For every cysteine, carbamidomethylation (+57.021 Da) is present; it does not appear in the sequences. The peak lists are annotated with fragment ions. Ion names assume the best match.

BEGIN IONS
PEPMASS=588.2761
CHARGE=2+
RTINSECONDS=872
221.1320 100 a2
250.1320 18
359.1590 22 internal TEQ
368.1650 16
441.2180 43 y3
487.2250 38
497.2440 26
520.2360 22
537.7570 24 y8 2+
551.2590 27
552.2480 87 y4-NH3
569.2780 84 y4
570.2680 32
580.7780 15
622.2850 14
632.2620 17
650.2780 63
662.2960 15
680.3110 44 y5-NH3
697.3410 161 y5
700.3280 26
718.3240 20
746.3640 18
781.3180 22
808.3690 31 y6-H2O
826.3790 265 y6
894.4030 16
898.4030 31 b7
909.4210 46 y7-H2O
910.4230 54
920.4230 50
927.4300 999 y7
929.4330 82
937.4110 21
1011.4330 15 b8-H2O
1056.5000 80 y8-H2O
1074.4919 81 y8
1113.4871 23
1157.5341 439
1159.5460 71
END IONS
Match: TFTEQQYMK
Assignment confidence: near certain
Modified residues: none
Theoretical neutral mass: 1174.5329 Da
Error: +4.1 ppm
Intensity explained: 65%
Bond coverage: 7 of 8
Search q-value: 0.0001
Neutral mass: 1174.538 Da

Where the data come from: The specimen is from Phytophthora nicotianae. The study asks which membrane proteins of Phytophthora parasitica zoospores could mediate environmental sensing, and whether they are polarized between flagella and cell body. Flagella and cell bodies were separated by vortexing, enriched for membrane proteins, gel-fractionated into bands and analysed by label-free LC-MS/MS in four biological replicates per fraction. Experimental condition: material: zoospore flagella membrane fraction; time: zoospore stage; medium: V8 liquid medium, then 2% water agar for 7 days, zoospores released in water; extract: membrane-enriched (Mem-PER), SDS-PAGE gel band in-gel tryptic digest. enzyme=trypsin. Run on timsTOF Pro.